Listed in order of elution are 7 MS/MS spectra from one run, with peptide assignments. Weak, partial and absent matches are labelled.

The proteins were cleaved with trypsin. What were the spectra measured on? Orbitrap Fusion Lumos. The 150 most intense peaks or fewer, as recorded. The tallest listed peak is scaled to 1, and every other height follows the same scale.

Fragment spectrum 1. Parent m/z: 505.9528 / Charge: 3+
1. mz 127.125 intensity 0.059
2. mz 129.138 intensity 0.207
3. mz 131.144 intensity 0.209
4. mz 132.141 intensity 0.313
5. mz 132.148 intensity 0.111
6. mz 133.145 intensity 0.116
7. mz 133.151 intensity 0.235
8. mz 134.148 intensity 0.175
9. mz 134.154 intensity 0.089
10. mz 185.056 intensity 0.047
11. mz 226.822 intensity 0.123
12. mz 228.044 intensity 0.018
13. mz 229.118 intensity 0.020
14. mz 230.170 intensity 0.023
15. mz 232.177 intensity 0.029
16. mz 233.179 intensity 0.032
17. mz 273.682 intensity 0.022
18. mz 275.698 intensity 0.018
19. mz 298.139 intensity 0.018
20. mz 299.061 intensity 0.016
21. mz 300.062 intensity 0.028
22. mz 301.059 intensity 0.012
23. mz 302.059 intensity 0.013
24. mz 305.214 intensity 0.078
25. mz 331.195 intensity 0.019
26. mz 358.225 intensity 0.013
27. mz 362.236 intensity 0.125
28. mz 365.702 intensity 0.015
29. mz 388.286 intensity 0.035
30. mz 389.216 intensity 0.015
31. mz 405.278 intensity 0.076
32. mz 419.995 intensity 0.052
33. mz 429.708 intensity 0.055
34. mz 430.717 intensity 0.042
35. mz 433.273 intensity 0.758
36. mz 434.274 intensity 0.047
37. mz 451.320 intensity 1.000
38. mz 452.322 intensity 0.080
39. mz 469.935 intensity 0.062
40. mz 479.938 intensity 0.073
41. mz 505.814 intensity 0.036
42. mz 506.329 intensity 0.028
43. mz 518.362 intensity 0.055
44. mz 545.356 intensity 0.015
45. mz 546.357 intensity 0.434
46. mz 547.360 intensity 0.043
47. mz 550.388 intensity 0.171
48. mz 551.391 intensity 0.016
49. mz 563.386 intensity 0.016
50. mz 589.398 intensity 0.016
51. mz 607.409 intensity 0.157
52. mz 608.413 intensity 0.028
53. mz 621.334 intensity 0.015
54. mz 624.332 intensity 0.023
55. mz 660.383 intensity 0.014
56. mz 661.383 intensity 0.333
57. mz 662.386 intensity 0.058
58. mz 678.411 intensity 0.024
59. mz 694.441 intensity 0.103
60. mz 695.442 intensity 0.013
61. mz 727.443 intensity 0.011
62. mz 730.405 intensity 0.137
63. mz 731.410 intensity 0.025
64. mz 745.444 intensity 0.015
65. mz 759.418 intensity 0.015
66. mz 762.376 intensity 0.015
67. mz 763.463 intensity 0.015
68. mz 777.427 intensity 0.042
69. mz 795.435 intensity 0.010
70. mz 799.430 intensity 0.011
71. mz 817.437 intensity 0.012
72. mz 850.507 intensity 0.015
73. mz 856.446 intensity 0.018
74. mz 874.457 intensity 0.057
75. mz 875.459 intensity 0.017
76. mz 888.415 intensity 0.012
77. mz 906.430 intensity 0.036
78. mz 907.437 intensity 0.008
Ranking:
1) (+304.21)-GALDC(+57.02)SGVK(+304.21) isolated at M+1 (0.90)
Chemical formula: C52[13C]14H113N13[15N]4O20S
Interpreted peaks:
451.320,y(1)
550.388,y(2)
275.698,y(2)²⁺
607.409,y(3)
694.441,y(4)
362.236,b(1)
433.273,b(2)
546.357,b(3)
661.383,b(4)
589.398,y(3)-H2O
405.278,a(2)
518.362,a(3)
229.118,int LD
305.214,intact tag
127.125,reporter ion
129.138,reporter ion
131.144,reporter ion
132.141,reporter ion
132.148,reporter ion
133.145,reporter ion
133.151,reporter ion
134.148,reporter ion
134.154,reporter ion
434.274,b(2)+i
452.322,y(1)+i
547.360,b(3)+i
551.391,y(2)+i
608.413,y(3)+i
662.386,b(4)+i
695.442,y(4)+i

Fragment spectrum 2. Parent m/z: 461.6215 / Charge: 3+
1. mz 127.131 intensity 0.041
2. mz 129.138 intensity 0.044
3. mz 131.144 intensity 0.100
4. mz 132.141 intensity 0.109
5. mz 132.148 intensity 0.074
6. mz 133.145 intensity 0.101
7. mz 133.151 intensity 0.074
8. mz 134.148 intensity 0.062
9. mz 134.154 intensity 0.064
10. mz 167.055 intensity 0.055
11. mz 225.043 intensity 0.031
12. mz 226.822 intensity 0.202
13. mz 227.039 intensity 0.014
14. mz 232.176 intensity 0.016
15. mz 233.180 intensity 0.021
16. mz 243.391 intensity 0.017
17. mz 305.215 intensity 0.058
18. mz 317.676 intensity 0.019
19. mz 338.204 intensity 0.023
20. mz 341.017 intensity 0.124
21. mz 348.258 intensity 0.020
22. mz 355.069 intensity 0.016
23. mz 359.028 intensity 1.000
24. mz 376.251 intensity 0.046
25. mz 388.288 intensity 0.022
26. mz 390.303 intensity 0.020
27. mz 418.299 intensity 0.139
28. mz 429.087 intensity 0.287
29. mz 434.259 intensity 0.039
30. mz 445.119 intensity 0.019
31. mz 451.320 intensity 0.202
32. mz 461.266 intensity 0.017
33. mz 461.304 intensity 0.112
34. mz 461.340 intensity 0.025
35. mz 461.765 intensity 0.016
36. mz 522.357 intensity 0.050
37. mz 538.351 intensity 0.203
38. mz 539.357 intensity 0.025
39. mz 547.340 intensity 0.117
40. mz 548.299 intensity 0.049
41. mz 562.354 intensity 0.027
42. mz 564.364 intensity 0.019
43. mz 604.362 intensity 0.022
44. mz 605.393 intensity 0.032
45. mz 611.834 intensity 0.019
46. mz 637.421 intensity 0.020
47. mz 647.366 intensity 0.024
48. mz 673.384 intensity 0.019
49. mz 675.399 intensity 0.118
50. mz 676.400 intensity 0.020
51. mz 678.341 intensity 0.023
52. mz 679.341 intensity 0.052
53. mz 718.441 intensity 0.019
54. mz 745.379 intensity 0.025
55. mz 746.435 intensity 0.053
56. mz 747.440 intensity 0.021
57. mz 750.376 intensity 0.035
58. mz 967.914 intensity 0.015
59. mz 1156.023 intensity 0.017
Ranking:
1) (+304.21)-LQ(+0.98)QAVSK(+304.21) (0.98)
Chemical formula: C49[13C]14H109N11[15N]4O18
Interpreted peaks:
451.320,y(1)
538.351,y(2)
637.421,y(3)
418.299,b(1)
547.340,b(2)
675.399,b(3)
746.435,b(4)
390.303,a(1)
718.441,a(4)
305.215,intact tag
127.131,reporter ion
129.138,reporter ion
131.144,reporter ion
132.141,reporter ion
132.148,reporter ion
133.145,reporter ion
133.151,reporter ion
134.148,reporter ion
134.154,reporter ion
539.357,y(2)+i
676.400,b(3)+i
747.440,b(4)+i

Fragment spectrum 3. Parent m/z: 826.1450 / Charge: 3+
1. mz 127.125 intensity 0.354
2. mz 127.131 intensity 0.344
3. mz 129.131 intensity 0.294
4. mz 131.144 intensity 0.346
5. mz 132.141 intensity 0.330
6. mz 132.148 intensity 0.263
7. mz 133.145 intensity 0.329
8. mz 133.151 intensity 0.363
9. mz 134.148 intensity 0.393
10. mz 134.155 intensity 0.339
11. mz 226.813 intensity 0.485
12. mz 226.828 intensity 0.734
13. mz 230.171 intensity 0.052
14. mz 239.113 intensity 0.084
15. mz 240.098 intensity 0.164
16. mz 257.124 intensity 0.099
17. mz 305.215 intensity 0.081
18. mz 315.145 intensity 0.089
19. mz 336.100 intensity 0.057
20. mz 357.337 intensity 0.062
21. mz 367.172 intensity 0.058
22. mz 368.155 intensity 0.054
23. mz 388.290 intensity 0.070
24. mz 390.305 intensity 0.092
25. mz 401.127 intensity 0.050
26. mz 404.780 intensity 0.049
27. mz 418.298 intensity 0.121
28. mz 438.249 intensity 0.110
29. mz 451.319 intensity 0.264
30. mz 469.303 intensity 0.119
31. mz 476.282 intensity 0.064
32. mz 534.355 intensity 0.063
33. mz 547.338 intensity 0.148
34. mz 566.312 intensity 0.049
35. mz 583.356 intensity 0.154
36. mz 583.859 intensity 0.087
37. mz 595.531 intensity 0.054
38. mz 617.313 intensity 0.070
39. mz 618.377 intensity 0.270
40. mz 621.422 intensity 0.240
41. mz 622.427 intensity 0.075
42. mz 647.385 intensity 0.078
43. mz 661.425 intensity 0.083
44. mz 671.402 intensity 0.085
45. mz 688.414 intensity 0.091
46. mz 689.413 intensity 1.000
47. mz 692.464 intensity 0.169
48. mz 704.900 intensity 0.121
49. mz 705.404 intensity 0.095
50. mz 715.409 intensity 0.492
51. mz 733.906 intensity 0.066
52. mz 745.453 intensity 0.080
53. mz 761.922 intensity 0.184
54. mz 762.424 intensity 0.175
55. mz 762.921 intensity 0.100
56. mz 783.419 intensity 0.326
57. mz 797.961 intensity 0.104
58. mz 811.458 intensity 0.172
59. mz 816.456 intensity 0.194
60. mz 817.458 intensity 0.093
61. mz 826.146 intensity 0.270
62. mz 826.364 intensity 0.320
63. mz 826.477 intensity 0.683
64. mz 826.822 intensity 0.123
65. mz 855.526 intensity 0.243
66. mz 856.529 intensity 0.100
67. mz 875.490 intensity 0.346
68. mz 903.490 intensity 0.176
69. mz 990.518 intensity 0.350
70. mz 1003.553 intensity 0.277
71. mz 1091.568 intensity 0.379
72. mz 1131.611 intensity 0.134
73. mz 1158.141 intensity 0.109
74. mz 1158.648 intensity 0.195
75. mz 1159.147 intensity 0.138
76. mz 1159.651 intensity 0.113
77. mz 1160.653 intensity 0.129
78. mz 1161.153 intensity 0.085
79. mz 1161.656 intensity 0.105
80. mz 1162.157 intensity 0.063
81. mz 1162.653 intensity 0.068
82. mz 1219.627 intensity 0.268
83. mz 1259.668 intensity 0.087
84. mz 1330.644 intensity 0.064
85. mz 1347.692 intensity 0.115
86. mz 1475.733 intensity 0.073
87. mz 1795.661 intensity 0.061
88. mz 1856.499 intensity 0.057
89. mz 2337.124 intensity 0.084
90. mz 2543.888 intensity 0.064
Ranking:
1) (+304.21)-K(+304.21)AEINEN(+0.98)GGVYAGLK(+304.21) (0.70)
2) (+304.21)-K(+304.21)AEIN(+0.98)ENGGVYAGLK(+304.21) (0.25)
Interpreted peaks for the first candidate:
451.319,y(1)
621.422,y(3)
692.464,y(4)
855.526,y(5)
404.780,b(2)²⁺
469.303,b(3)²⁺
647.385,b(6)²⁺
704.900,b(7)²⁺
761.922,b(9)²⁺
811.458,b(10)²⁺
826.146,precursor³⁺
305.215,intact tag
127.125,reporter ion
127.131,reporter ion
129.131,reporter ion
131.144,reporter ion
132.141,reporter ion
132.148,reporter ion
133.145,reporter ion
133.151,reporter ion
134.148,reporter ion
134.155,reporter ion
622.427,y(3)+i
705.404,b(7)²⁺+i
762.424,b(9)²⁺+i
762.921,b(9)²⁺+2i
826.477,precursor³⁺+i
856.529,y(5)+i

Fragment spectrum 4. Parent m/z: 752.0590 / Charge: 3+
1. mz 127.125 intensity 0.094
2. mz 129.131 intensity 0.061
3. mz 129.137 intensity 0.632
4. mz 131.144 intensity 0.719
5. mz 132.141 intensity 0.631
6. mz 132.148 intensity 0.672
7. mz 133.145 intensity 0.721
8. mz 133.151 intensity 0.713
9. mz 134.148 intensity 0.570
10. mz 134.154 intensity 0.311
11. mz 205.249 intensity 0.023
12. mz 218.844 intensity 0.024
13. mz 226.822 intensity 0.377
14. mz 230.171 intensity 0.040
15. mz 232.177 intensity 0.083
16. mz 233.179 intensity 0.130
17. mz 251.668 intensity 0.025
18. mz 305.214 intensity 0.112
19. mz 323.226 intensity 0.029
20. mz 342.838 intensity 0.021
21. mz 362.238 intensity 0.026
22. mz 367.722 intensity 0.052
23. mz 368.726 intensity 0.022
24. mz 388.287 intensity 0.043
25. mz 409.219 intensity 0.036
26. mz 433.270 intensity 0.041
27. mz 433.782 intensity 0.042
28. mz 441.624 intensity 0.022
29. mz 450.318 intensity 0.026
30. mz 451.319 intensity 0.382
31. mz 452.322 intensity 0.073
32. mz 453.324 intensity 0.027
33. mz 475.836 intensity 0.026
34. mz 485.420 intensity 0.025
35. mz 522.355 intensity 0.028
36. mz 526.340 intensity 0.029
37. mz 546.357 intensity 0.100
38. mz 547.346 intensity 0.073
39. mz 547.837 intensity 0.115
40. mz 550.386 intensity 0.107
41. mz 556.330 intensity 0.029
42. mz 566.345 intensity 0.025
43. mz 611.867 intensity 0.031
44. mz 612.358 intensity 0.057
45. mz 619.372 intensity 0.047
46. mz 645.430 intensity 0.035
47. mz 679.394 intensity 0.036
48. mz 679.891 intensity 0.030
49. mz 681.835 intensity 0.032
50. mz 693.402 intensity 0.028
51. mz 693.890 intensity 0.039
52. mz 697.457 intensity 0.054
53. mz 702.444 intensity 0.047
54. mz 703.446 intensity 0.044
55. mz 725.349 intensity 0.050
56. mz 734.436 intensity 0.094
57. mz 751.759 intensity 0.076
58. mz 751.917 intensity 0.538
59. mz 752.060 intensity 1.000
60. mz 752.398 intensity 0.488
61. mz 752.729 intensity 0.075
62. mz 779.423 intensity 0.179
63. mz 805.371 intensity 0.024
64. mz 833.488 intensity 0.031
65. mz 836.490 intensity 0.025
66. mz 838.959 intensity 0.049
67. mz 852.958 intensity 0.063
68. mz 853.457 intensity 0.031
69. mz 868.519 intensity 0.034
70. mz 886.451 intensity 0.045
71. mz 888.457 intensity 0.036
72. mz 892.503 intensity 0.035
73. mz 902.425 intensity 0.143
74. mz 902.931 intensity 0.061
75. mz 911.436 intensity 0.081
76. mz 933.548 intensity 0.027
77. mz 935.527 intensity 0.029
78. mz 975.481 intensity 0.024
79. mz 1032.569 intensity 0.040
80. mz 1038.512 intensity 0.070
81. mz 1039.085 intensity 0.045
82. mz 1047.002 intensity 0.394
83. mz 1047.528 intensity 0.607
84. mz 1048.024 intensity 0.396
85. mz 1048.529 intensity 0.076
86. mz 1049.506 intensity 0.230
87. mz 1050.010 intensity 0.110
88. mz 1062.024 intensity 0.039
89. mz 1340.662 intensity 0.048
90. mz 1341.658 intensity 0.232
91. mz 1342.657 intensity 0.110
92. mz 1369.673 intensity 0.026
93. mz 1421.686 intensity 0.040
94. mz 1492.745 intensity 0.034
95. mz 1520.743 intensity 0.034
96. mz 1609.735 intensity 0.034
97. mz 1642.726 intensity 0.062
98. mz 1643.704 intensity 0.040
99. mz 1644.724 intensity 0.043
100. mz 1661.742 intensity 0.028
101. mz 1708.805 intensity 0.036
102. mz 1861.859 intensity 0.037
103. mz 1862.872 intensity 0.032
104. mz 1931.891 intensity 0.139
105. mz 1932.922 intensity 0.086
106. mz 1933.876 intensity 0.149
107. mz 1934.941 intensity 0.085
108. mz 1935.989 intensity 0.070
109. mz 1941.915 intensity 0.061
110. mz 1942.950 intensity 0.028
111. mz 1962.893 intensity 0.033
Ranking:
1) (+304.21)-GAIVGMTGYGESAPADK(+304.21) with a sodium ion in place of a proton (+21.982 Da); the site is not settled (0.90)
Interpreted peaks:
451.319,y(1)
566.345,y(2)
734.436,y(4)
367.722,y(4)²⁺
892.503,y(6)
1421.686,y(11)
1609.735,y(13)
805.371,y(13)²⁺
1708.805,y(14)
911.436,y(15)²⁺
362.238,b(1)
433.270,b(2)
546.357,b(3)
645.430,b(4)
702.444,b(5)
833.488,b(6)
1520.743,b(13)
619.372,y(3)-H2O
1492.745,a(13)
752.060,precursor³⁺
305.214,intact tag
127.125,reporter ion
129.131,reporter ion
129.137,reporter ion
131.144,reporter ion
132.141,reporter ion
132.148,reporter ion
133.145,reporter ion
133.151,reporter ion
134.148,reporter ion
134.154,reporter ion
452.322,y(1)+i
453.324,y(1)+2i
752.398,precursor³⁺+i
752.729,precursor³⁺+2i

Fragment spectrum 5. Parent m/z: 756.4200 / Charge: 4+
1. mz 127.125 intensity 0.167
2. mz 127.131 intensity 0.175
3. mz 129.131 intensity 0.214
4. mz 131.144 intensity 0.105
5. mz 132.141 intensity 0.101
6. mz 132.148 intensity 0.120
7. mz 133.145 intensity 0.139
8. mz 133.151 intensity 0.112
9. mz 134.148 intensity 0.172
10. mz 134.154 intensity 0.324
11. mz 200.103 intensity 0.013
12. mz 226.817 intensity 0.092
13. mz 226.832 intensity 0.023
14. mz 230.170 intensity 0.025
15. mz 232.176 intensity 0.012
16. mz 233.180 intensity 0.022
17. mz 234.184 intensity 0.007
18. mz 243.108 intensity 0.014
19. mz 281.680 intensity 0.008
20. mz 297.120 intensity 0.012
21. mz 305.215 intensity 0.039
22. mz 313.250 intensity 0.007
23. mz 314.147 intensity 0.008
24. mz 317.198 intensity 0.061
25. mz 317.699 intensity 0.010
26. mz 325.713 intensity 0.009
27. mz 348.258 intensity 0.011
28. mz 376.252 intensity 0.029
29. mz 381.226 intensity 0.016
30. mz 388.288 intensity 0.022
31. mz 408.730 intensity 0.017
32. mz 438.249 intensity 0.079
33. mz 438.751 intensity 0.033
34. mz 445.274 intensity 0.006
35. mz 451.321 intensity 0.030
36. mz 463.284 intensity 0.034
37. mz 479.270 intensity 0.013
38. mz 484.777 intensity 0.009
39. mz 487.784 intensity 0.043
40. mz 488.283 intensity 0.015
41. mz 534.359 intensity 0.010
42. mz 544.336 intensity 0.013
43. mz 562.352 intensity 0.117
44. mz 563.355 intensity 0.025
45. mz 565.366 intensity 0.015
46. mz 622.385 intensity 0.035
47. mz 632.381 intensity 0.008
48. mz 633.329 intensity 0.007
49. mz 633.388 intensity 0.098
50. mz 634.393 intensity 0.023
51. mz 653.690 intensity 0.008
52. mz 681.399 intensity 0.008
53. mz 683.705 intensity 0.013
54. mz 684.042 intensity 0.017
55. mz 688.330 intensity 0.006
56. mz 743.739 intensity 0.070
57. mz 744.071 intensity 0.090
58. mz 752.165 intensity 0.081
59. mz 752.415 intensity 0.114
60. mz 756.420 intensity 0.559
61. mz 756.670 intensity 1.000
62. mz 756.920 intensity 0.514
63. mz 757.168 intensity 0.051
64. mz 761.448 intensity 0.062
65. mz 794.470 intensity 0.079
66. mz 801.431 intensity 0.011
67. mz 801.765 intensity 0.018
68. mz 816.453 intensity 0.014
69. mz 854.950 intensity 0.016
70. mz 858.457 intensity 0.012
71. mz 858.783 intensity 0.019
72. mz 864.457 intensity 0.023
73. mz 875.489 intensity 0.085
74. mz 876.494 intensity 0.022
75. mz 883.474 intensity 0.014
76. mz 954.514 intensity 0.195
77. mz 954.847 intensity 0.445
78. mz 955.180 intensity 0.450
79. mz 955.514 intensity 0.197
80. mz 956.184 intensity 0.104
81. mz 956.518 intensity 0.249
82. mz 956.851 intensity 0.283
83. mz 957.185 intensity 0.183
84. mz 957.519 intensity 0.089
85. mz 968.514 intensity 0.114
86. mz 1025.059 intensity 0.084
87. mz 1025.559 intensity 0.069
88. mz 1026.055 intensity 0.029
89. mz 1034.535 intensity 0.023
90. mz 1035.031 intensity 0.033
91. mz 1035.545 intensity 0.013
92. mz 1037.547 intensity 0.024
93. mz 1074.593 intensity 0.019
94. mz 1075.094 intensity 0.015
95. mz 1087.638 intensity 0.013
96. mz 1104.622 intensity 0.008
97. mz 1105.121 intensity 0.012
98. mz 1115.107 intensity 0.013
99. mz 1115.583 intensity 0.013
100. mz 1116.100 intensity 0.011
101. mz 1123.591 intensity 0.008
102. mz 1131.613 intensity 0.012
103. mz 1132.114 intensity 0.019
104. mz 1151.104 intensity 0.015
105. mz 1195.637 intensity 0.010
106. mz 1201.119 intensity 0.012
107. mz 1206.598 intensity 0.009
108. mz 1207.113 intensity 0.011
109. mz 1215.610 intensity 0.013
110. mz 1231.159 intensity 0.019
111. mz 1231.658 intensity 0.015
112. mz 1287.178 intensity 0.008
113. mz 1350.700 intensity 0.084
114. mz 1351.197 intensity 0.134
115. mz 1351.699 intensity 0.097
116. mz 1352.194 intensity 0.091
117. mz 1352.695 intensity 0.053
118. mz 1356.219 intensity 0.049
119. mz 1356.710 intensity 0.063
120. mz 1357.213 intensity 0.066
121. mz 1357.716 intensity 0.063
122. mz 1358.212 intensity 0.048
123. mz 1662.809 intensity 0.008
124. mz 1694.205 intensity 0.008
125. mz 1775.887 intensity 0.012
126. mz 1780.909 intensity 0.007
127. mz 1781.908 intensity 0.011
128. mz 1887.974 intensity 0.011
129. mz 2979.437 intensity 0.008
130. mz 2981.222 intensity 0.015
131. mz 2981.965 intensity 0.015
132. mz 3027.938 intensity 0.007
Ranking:
1) (+304.21)-ASVAQNVILNETK(+304.21)DDATGNK(+304.21) and a sodium ion in place of a proton (+21.982 Da), position not fixed by the fragments (0.90)
Interpreted peaks:
451.321,y(1)
565.366,y(2)
622.385,y(3)
794.470,y(5)
854.950,y(10)²⁺
968.514,y(12)²⁺
1025.059,y(13)²⁺
683.705,y(13)³⁺
1074.593,y(14)²⁺
1131.613,y(15)²⁺
1195.637,y(16)²⁺
1231.159,y(17)²⁺
376.252,b(1)
463.284,b(2)
562.352,b(3)
633.388,b(4)
761.448,b(5)
875.489,b(6)
1087.638,b(8)
1115.107,b(15)²⁺
445.274,b(2)-H2O
544.336,b(3)-H2O
858.457,b(6)-NH3
348.258,a(1)
534.359,a(3)
752.165,precursor-NH3⁴⁺
756.420,precursor⁴⁺
314.147,int AQN
305.215,intact tag
127.125,reporter ion
127.131,reporter ion
129.131,reporter ion
131.144,reporter ion
132.141,reporter ion
132.148,reporter ion
133.145,reporter ion
133.151,reporter ion
134.148,reporter ion
134.154,reporter ion
563.355,b(3)+i
634.393,b(4)+i
684.042,y(13)³⁺+i
752.415,precursor-NH3⁴⁺+i
756.670,precursor⁴⁺+i
756.920,precursor⁴⁺+2i
757.168,precursor⁴⁺+3i
876.494,b(6)+i
1025.559,y(13)²⁺+i
1026.055,y(13)²⁺+2i
1075.094,y(14)²⁺+i
1132.114,y(15)²⁺+i
1231.658,y(17)²⁺+i

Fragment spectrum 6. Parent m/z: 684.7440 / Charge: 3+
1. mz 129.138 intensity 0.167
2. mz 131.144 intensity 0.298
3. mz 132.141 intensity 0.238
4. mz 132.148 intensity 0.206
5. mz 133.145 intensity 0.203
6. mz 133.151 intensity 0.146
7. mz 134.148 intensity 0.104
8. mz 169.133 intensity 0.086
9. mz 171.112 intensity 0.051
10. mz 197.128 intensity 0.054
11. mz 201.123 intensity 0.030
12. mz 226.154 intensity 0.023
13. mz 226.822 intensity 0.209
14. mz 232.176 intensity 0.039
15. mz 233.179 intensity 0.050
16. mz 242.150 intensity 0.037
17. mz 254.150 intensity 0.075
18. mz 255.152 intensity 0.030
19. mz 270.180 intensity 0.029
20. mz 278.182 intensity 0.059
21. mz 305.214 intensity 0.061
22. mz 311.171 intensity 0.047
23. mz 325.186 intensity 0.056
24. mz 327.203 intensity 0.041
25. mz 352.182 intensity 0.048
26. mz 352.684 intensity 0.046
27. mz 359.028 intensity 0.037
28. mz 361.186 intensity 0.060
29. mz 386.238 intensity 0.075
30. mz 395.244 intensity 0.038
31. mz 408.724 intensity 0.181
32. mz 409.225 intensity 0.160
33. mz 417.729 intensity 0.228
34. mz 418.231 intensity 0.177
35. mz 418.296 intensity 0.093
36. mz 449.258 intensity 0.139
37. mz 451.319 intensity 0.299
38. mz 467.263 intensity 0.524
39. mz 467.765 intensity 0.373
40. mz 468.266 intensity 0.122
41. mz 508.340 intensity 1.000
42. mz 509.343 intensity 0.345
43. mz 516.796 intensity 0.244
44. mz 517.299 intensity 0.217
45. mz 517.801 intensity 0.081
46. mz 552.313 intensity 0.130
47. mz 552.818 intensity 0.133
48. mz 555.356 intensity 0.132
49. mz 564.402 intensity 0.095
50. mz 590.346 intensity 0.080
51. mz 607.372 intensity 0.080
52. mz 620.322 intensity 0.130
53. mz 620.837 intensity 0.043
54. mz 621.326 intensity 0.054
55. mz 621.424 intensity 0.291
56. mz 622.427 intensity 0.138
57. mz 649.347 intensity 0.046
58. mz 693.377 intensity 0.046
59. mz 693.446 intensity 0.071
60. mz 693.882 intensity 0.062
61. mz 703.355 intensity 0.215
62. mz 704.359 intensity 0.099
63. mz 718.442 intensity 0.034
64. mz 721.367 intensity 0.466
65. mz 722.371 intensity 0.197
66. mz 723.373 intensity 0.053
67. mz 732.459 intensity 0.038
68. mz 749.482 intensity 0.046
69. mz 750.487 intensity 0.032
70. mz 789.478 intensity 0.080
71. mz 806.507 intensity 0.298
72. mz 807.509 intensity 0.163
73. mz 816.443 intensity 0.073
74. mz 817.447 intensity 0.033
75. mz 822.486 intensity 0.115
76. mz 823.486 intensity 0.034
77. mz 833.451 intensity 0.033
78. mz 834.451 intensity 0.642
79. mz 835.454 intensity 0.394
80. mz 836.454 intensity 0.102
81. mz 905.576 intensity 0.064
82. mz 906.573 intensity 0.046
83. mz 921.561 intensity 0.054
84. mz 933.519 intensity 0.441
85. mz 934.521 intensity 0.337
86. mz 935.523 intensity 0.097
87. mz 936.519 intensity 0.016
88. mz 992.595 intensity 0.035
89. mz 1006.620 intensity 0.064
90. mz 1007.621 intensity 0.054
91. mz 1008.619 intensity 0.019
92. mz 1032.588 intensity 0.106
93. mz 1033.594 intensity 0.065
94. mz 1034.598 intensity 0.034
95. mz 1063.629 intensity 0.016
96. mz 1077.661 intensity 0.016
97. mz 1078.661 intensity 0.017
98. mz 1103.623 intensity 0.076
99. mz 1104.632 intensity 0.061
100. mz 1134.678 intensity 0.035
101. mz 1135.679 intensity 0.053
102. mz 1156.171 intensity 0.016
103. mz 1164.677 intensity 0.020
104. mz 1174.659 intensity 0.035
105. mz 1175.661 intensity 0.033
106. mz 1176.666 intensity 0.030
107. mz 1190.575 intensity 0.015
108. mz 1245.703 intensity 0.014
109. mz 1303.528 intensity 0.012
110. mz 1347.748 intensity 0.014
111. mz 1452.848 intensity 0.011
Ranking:
1) GIDK(+304.21)AVTAAVEELK(+304.21) (0.90)
Chemical formula: C79[13C]14H160N18[15N]4O28
Interpreted peaks:
451.319,y(1)
564.402,y(2)
693.446,y(3)
822.486,y(4)
921.561,y(5)
992.595,y(6)
1063.629,y(7)
1164.677,y(8)
171.112,b(2)
718.442,b(4)
789.478,b(5)
395.244,b(5)²⁺
386.238,b(5)-H2O²⁺
305.214,intact tag
129.138,reporter ion
131.144,reporter ion
132.141,reporter ion
132.148,reporter ion
133.145,reporter ion
133.151,reporter ion
134.148,reporter ion
823.486,y(4)+i

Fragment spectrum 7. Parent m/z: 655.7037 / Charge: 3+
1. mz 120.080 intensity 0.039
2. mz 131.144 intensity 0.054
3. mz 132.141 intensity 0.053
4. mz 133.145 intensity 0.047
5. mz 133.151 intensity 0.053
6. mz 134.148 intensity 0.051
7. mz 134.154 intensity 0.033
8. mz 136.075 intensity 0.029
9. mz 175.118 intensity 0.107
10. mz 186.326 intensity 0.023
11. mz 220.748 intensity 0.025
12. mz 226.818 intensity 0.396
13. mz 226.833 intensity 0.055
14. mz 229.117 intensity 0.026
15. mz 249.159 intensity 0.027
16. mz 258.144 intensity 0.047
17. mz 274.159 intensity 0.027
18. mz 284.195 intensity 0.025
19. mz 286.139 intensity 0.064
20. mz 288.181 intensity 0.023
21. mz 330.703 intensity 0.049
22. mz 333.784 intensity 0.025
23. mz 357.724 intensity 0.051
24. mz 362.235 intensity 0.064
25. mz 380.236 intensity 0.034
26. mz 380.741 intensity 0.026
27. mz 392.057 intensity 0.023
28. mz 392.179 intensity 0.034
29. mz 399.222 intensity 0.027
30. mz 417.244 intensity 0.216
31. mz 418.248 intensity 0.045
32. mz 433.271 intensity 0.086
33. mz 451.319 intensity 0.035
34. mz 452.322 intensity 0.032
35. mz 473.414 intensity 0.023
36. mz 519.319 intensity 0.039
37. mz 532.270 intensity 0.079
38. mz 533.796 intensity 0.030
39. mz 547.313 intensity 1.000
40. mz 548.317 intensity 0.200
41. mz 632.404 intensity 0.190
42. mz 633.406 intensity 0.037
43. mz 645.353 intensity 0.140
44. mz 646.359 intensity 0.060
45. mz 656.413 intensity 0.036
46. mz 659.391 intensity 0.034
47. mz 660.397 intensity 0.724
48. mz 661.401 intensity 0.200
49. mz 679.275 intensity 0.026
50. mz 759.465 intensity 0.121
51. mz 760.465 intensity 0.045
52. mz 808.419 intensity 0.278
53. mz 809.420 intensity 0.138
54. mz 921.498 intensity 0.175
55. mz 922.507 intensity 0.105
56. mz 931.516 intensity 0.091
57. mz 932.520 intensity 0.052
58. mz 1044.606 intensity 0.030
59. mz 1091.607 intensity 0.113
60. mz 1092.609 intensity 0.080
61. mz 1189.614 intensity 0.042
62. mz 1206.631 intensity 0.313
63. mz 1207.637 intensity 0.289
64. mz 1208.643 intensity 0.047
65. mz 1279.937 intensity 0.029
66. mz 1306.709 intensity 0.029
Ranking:
1) (+304.21)-GANLVN(+0.98)GLLYIDLER (0.99)
Chemical formula: C82[13C]7H146N20[15N]2O27
Interpreted peaks:
175.118,y(1)
417.244,y(3)
532.270,y(4)
645.353,y(5)
808.419,y(6)
921.498,y(7)
1091.607,y(9)
1206.631,y(10)
362.235,b(1)
433.271,b(2)
547.313,b(3)
660.397,b(4)
759.465,b(5)
931.516,b(7)
1044.606,b(8)
1189.614,y(10)-NH3
519.319,a(3)
632.404,a(4)
229.117,int ID
284.195,int GLL
286.139,int N(+0.98)GL
392.179,int YID
399.222,int N(+0.98)GLL
136.075,immonium Y
131.144,reporter ion
132.141,reporter ion
133.145,reporter ion
133.151,reporter ion
134.148,reporter ion
134.154,reporter ion
418.248,y(3)+i
548.317,b(3)+i
633.406,a(4)+i
646.359,y(5)+i
661.401,b(4)+i
760.465,b(5)+i
809.420,y(6)+i
922.507,y(7)+i
932.520,b(7)+i
1092.609,y(9)+i
1207.637,y(10)+i
1208.643,y(10)+2i